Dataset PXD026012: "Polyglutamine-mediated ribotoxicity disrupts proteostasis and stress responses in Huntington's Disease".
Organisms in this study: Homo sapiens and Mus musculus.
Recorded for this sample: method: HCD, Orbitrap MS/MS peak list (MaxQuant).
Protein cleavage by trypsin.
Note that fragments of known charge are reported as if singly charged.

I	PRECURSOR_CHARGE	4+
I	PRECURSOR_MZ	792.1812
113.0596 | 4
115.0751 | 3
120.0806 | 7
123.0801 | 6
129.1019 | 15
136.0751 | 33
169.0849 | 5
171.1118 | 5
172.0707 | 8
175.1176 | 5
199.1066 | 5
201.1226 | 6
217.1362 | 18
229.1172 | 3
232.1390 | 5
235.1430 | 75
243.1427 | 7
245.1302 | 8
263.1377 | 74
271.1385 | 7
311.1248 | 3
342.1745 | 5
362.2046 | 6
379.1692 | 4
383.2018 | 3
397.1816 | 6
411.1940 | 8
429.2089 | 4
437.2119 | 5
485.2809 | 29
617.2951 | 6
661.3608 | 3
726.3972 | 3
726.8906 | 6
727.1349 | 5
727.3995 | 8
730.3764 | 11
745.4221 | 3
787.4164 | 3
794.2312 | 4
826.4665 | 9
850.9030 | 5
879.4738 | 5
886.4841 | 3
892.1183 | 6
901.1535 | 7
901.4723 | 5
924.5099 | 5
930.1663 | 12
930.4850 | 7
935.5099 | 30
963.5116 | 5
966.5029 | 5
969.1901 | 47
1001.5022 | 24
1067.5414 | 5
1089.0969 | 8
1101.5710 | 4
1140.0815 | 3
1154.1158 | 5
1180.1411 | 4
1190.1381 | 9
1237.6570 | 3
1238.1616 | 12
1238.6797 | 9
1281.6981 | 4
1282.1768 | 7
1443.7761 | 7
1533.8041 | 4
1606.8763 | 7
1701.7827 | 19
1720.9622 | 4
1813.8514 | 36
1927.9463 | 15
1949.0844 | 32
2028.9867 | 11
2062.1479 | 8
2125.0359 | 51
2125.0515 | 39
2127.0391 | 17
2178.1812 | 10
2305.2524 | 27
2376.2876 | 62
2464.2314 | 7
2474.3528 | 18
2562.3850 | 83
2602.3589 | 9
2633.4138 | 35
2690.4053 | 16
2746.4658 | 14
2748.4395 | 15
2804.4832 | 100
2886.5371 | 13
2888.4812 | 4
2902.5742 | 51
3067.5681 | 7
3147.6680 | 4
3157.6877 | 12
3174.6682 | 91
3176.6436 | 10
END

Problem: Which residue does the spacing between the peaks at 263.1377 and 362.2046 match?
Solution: A difference of 99.0669 is observed; it matches valine (V), residue mass 99.0684.

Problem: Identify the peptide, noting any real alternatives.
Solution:
* VYVGNASVAQDITQLQKLGITHVLNAAEGR, 0.99

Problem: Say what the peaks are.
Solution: Imm-Y = 136.0751, int(VA) = 171.1118, int(GN) = 172.0707, y1 = 175.1176, int(DI-CO) = 201.1226, int(DI) = 229.1172, y2 = 232.1390, a2 = 235.1430, b2-H2O = 245.1302, b2 = 263.1377, int(VGN) = 271.1385, int(VGNA) = 342.1745, b3 = 362.2046, y6 = 617.2951, y20+++ = 726.3972, y7 = 730.3764, y17++ = 924.5099, y27+++ = 935.5099, y9 = 966.5029, y10 = 1067.5414, y20++ = 1089.0969, y22-NH3++ = 1180.1411, y12 = 1237.6570, y23++ = 1238.1616, y24++ = 1281.6981, y28-NH3++ = 1443.7761, y29++ = 1533.8041, y15 = 1606.8763, y18 = 1949.0844, y19 = 2062.1479, y21 = 2305.2524, y22 = 2376.2876, y24 = 2562.3850, y25 = 2633.4138, y27 = 2804.4832, y28-NH3 = 2886.5371